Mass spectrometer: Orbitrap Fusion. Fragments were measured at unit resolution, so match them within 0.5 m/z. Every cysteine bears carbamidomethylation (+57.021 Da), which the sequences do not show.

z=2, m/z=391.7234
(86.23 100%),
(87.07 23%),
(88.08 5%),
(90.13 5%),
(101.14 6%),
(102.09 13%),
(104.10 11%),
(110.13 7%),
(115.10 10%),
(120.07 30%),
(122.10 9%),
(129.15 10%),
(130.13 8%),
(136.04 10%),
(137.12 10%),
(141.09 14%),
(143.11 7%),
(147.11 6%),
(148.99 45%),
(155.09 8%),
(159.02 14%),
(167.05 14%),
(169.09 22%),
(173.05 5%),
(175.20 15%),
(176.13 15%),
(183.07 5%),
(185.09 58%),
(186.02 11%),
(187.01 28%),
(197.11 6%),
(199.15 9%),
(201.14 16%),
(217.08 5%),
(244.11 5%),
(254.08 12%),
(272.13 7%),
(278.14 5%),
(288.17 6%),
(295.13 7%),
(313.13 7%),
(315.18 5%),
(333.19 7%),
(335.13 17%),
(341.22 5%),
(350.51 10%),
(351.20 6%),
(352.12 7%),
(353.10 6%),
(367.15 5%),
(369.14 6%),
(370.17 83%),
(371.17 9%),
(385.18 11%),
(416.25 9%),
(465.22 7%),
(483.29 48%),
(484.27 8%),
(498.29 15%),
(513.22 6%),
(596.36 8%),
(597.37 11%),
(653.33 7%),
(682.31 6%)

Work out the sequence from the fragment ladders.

Since the precursor at m/z 391.7234 has charge 2+, its neutral mass is 781.432 Da.

With water plus a proton (19.018) as the starting point, the y ladder from the C-terminus reads:
y 185.09: +166.07 = a gap, not read here
y 313.13: +128.04 = K/Q
y 370.17: +57.04 = G
y 483.29: +113.12 = L/I
y 596.36: +113.07 = L/I
y 653.33: +56.97 = G
Gap from the last y ion to MH+: 129.11 = E

These steps get as far as EGLLG(K/Q){166.07}, leaving the gaps open. Read L as L or I.

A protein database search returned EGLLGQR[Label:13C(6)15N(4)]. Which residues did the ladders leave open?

R[Label:13C(6)15N(4)] weighs 166.109, for the gap of 166.07.
Total: 781.432 Da calculated, 781.432 Da from the precursor.

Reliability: 0.99
Ions assigned:
86.23 imm(L/I)
370.17 y3
185.09 y1
483.29 y4
187.01 b2
169.09 b2-H2O
167.05 y1-H2O
159.02 a2
102.09 a1
371.17 y3 isotope
484.27 y4 isotope
596.36 y5
272.13 a3
295.13 y2-H2O
313.13 y2
352.12 y3-H2O
653.33 y6